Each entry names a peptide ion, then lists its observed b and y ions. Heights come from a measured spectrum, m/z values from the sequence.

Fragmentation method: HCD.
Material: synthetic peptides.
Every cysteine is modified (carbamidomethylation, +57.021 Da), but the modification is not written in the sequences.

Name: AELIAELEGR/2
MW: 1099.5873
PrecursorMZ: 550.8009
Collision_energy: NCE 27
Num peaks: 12
175.119 60 y1
201.087 440 b2
314.171 464 b3
361.183 71 y3
427.255 80 b4
450.761 108 y8++
474.267 123 y4
498.292 46 b5
603.310 263 y5
674.347 999 y6
787.431 408 y7
900.515 299 y8

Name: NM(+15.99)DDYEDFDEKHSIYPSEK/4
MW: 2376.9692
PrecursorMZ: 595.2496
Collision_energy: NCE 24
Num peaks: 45
147.113 81 y1
230.624 49 y4++
262.086 278 b2
276.155 18 y2
312.155 46 y5++
363.187 19 y3
363.529 18 y9+++
377.113 33 b3
406.544 36 y10+++
412.213 15 y7++
444.886 25 y11+++
460.240 322 y4
480.743 33 y8++
492.139 138 b4
493.909 471 y12+++
519.193 27 b12+++
532.251 274 y13+++
544.790 64 y9++
548.204 40 b13+++
585.898 34 b14+++
609.312 100 y10++
623.304 317 y5
629.620 197 y15+++
640.253 23 b15+++
655.203 242 b5
666.825 380 y11++
667.962 633 y16+++
701.614 14 b17+++
706.304 999 y17+++
736.388 49 y6
740.359 297 y12++
744.629 13 b18+++
755.316 205 y18+++
778.286 22 b12++
784.245 73 b6
797.873 497 y13++
821.802 52 b13++
823.420 66 y7
862.394 137 y14++
878.344 13 b14++
899.272 146 b7
943.926 43 y15++
959.875 15 b15++
960.479 31 y8
1001.439 7 y16++

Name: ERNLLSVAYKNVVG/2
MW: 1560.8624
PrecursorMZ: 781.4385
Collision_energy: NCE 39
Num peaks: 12
175.108 73 y2
286.151 84 b2
400.194 109 b3
513.278 108 b4
626.362 239 b5
644.854 487 b11++
694.388 111 b12++
713.394 390 b6
812.462 560 b7
883.500 999 b8
1046.563 740 b9
1174.658 225 b10

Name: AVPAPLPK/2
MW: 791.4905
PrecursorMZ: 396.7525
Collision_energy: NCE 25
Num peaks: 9
147.113 999 y1
171.113 229 b2
268.166 167 b3
311.700 703 y6++
436.255 109 b5
454.302 131 y4
525.340 127 y5
622.392 300 y6
646.392 316 b7

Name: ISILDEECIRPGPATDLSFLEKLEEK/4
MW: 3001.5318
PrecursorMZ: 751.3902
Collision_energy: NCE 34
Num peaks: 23
147.113 232 y1
201.123 999 b2
276.155 179 y2
314.207 234 b3
405.198 98 y3
518.282 229 y4
518.290 229 y8++
561.806 124 y9++
618.348 58 y10++
646.377 194 y5
775.420 185 y6
859.423 168 y22+++
888.504 196 y7
897.118 146 y23+++
965.518 176 y17++
1022.060 85 y18++
1035.572 168 y8
1102.075 116 y19++
1122.604 236 y9
1231.118 86 y21++
1235.688 77 y10
1288.631 141 y22++
1345.173 74 y23++

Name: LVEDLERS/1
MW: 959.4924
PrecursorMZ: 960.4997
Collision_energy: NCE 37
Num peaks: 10
213.160 619 b2
262.151 322 y2
342.202 182 b3
391.194 92 y3
457.229 461 b4
504.278 999 y4
570.313 72 b5
619.305 225 y5
847.416 72 y7
855.457 128 b7

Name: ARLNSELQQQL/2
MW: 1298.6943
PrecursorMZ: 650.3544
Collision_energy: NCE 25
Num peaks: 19
132.102 73 y1
228.146 82 b2
260.160 274 y2
341.230 43 b3
388.219 167 y3
392.719 47 b7++
455.272 93 b4
456.749 139 b8++
516.278 94 y4
520.778 384 b9++
542.305 65 b5
584.807 621 b10++
629.362 69 y5
671.347 353 b6
784.431 596 b7
912.490 999 b8
1040.548 760 b9
1072.563 63 y9
1168.607 38 b10

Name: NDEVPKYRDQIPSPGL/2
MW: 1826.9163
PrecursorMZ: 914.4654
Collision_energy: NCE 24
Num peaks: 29
230.077 295 b2
286.176 999 y3
359.120 770 b3
373.208 70 y4
458.188 313 b4
470.261 795 y5
583.345 68 y6
623.297 22 b10++
679.839 85 b11++
685.875 640 y12++
711.404 47 y7
728.365 65 b12++
735.409 123 y13++
771.881 385 b13++
799.930 231 y14++
820.407 15 b14++
846.399 35 b7
848.918 80 b15++
857.444 42 y15++
982.532 56 y9
1002.500 24 b8
1117.527 125 b9
1145.595 82 y10
1245.586 70 b10
1273.690 37 y11
1358.670 715 b11
1370.743 863 y12
1469.811 29 y13
1542.755 128 b13